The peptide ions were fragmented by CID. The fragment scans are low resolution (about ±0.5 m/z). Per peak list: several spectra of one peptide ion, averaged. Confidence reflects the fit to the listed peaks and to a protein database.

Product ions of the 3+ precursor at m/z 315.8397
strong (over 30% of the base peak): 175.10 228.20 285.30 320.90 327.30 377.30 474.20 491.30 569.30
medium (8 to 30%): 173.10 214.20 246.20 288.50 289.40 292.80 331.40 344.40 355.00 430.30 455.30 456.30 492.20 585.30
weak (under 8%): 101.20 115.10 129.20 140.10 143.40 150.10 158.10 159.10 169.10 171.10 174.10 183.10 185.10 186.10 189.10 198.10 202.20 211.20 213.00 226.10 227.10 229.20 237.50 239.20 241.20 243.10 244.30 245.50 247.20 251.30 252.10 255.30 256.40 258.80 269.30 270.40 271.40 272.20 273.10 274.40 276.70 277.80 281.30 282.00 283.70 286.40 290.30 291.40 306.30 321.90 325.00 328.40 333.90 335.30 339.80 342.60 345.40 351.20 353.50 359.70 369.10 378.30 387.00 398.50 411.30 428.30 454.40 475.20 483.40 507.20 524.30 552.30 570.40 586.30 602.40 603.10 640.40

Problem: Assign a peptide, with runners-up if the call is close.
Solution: RAVQNAMR 99%

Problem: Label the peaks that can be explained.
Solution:
175.10,y1
306.30,y2
377.30,y3
491.30,y4
246.20,y4^2
327.30,b3
455.30,b4
569.30,b5
285.30,b5^2
320.90,b6^2
129.20,a1
228.20,b2 or b4^2
378.30,y3+i
456.30,b4+i
492.20,y4+i
570.40,b5+i

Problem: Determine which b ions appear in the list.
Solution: b3, b4, b5 and b6.

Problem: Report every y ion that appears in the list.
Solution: y1, y2, y3 and y4.

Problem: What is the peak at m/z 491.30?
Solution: That peak, m/z 491.30, is y4: the last 4 residues (NAMR), charge 1+.

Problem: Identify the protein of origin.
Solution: Small ribosomal subunit protein uS3 (rpsC, P0A7V3), residues 136 to 143.